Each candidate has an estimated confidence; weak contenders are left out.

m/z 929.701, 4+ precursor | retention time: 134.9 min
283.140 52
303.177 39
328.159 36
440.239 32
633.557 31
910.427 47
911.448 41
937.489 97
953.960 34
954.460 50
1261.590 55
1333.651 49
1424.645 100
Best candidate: NVNIDGVHGPVNTESYISPGQLYSTDSGNLFHAGR (60%)
Precursor neutral mass: 3714.775 Da
Annotation:
303.177	y3 +AGR
440.239	y4 +H
1261.590	y12
1424.645	y13 +Y
910.427	y17 2+
953.960	y18 2+ +S
328.159	b3 +NVN
283.140	internal PGQ
954.460	y18 2+ 13C

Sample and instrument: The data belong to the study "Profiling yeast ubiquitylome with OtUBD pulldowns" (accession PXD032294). Species: Saccharomyces cerevisiae. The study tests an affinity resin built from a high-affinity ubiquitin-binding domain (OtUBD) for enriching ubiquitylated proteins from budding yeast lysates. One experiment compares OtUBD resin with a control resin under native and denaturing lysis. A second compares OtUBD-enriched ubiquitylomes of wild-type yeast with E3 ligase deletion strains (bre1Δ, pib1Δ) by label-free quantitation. Recorded for this sample: material: whole cell lysate, affinity pulldown eluate; medium: YPD; time: mid-exponential phase. Digestion of the proteins employed trypsin. The peptides were measured on Q Exactive.